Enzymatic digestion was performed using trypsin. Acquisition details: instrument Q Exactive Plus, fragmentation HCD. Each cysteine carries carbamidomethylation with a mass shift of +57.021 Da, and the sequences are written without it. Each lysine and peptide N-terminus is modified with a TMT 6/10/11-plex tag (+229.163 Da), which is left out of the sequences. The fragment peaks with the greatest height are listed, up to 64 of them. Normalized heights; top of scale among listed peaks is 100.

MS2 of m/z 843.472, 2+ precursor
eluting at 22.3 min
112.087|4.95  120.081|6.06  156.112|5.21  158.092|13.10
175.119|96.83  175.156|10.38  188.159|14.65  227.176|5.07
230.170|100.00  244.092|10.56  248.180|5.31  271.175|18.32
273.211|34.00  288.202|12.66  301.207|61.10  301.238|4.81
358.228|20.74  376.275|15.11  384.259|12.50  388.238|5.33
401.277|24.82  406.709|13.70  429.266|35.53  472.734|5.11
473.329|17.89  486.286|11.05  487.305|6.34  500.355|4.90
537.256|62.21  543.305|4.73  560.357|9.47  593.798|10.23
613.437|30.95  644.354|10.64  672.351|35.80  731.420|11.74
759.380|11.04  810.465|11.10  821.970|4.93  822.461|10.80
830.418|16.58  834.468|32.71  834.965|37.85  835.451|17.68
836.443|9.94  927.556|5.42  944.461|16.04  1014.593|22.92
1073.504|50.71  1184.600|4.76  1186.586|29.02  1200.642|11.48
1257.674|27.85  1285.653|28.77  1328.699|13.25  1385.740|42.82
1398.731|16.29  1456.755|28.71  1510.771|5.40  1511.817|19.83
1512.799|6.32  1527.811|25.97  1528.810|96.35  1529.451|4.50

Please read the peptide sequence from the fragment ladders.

The precursor at m/z 843.472 with charge 2+ has a neutral mass of 1684.929 Da.

y-ion series, C-terminus onward, starting at 19.018 (water plus a proton):
y1 175.119: +156.101 = R
y2 288.202: +113.083 = L/I
y4 500.355: +212.153 = a gap, perhaps L/I + V
y5 613.437: +113.082 = L/I
y? 927.556: +314.119 = a gap, perhaps Q + W
y? 1014.593: +87.037 = S
y? 1200.642: +186.049 = a gap, perhaps A + D, or E + G
y? 1257.674: +57.032 = G
y? 1328.699: +71.025 = A
y? 1385.740: +57.041 = G
What remains between the final y ion and the whole peptide (MH+)? 300.20 = A with the terminal +229.16

From a start of one proton (1.007), the b ions read from the N-terminal end:
b1 301.207: +300.200 = A with the terminal +229.16
b2 358.228: +57.021 = G
b3 429.266: +71.038 = A
b4 486.286: +57.020 = G
b5 543.305: +57.019 = G
b6 672.351: +129.046 = E
b7 759.380: +87.029 = S
b8 830.418: +71.038 = A
b9 944.461: +114.043 = N
b10 1073.504: +129.043 = E
b11 1186.586: +113.082 = L/I
b12 1285.653: +99.067 = V
b13 1398.731: +113.078 = L/I
b14 1511.817: +113.086 = L/I
Between the last b ion and the whole peptide (MH+ - H2O): 156.11 = R

The peptide that matches is AGAGGESANELVLLR, with a calculated mass of 1684.931 Da. The mass differences alone cannot distinguish L from I.

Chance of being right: 99%
Explained peaks: whole tag 230.170; y(1) 175.119; b(1) 301.207; b(10) 1073.504; y(14) 1385.740; precursor-NH3 2+ 834.965; b(6) 672.351; b(3) 429.266; a(1) 273.211; precursor-H2O 2+ 834.468; y(5) 613.437; b(11) 1186.586; b(12) 1285.653; y(12) 1257.674; y(9) 1014.593; b(2) 358.228; b(14) 1511.817; y(2)-NH3 271.175; b(8) 830.418; b(13) 1398.731; b(9) 944.461; y(13) 1328.699; y(1)-NH3 158.092; y(2) 288.202; y(3)-NH3 384.259; y(11) 1200.642; b(4) 486.286; b(7) 759.380; a(6) 644.354; internal NE 244.092; y(8) 927.556; internal LL 227.176; immonium R-NH3 112.087; y(4) 500.355; b(5) 543.305